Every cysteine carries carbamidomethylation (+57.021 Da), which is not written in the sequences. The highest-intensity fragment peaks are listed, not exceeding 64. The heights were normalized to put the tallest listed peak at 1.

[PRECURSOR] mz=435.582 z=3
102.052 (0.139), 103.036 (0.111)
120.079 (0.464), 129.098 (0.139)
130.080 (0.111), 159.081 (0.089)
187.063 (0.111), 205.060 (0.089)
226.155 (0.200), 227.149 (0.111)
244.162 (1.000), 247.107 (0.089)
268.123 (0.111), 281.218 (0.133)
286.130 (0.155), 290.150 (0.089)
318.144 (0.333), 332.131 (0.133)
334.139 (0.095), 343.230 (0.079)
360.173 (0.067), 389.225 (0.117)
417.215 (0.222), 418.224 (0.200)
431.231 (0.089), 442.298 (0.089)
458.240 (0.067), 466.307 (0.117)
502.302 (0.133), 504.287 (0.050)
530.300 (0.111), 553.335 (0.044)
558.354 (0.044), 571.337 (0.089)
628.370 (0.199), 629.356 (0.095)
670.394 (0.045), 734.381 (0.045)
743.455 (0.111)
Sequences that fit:
1. IVM[Oxidation]GLFGEVVPK | confident, 99%
Molecular formula: C61H101N13O16S
Monoisotopic mass: 1303.7210 Da
Matched intensity: 60%
Bonds covered: 7 of 11
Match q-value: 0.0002
Residues whose order the peaks leave open: I1-G4, P11-K12
Peaks accounted for: imm. E at 102.052 | imm. F at 120.079 | int. M[Oxidation]G at 205.060 | y2-18 at 226.155 | y2 at 244.162 | int. VM[Oxidation] at 247.107 | int. M[Oxidation]GL at 318.144 | int. FGE at 334.139 | y3 at 343.230 | b4 at 417.215 | y4 at 442.298 | a5 at 502.302 | b5 at 530.300 | y5-18 at 553.335 | y5 at 571.337 | y6 at 628.370 | b7 at 734.381

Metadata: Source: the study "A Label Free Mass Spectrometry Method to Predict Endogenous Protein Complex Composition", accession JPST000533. Species: Arabidopsis thaliana. Protein correlation profiling of native soluble leaf extracts from Arabidopsis to predict the composition of endogenous protein complexes. RuBisCO-depleted cytosol-enriched extracts from two biological replicates were separated by size exclusion and ion exchange chromatography, and each fraction was analysed by label-free LC-MS/MS; elution profiles were clustered to predict complexes. The digesting enzyme was trypsin.